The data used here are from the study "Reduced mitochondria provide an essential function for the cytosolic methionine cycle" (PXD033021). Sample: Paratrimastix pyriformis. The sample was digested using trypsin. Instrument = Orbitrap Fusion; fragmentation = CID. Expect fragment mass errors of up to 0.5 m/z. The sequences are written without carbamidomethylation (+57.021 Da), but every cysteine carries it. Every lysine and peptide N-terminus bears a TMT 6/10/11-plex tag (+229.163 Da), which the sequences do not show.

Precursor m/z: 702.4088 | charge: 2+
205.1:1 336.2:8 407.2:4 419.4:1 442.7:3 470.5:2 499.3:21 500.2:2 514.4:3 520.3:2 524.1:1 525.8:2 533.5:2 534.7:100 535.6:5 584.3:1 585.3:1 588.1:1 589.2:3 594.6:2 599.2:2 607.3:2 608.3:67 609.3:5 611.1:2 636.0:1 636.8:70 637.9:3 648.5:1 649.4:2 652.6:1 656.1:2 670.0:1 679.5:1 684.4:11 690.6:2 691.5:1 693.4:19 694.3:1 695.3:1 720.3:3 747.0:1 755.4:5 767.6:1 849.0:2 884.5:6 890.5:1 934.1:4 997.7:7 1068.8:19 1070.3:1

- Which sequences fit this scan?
  #1 NAVAVAELAFGL - 99%

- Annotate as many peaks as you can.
  336.2 y3; 407.2 y4; 514.4 b3; 520.3 y5; 684.4 b5; 693.4 parent-H2O²⁺; 720.3 y7; 755.4 b6; 884.5 b7; 997.7 b8; 1068.8 b9

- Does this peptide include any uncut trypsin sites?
  None were missed.

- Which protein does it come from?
  Phosphoglycerate dehydrogenase (PAPYR_6384, A0ABQ8UHT1), residues 122 to 133.

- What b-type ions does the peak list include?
  b3, b5, b6, b7, b8 and b9.

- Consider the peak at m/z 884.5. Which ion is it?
  The identity of the m/z 884.5 peak is b7: the first 7 residues (NAVAVAE), charge 1+.